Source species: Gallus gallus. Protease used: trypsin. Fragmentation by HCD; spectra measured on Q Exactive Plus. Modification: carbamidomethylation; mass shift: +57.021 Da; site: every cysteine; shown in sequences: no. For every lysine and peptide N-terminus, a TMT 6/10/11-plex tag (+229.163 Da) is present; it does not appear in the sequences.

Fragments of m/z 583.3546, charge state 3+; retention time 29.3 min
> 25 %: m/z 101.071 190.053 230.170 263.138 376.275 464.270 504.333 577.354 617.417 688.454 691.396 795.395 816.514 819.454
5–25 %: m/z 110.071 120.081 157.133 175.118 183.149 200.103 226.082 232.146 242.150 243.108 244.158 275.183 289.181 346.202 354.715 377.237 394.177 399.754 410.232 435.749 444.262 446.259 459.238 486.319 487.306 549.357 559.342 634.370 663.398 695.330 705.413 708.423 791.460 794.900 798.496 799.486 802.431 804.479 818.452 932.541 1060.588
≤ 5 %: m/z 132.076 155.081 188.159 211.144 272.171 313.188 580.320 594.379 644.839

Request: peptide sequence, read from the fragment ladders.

The precursor appears at m/z 583.3546 with charge 3+; its neutral mass is 1747.042 Da.

Beginning at water plus a proton (19.018), read the y ions from the C-terminus:
y1 376.275: +357.257 = K(+229.16)
y2 504.333: +128.058 = Q
y3 617.417: +113.084 = L/I
y4 688.454: +71.037 = A
y5 816.514: +128.060 = Q
From the final y ion to the full peptide (MH+): 931.54 = a gap, left open

Here is the b series, read from the N-terminus and starting from a proton (1.007):
b1 377.237: +376.230 = F with the terminal +229.16
b2 464.270: +87.033 = S
b3 577.354: +113.084 = L/I
b4 691.396: +114.042 = N
b5 819.454: +128.058 = Q
b6 932.541: +113.087 = L/I
b7 1060.588: +128.047 = Q

The peptide in the match is FSLNQIQALQK, at 1747.040 Da by calculation. The mass differences alone cannot distinguish L from I.

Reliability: 99%
Peaks accounted for: immonium Q (101.071), immonium F (120.081), internal QA (200.103), whole tag (230.170), internal QI (242.150), internal NQ (243.108), y2-NH3++ (244.158), internal IQA (313.188), y1 (376.275), b1 (377.237), b2-H2O (446.259), b2 (464.270), y2-H2O (486.319), y2-NH3 (487.306), y2 (504.333), a3 (549.357), b3-H2O (559.342), b3 (577.354), y3 (617.417), a4 (663.398), y4 (688.454), b4 (691.396), a5 (791.460), y5-NH3 (799.486), b5-NH3 (802.431), y5 (816.514), b5 (819.454), b6 (932.541), b7 (1060.588)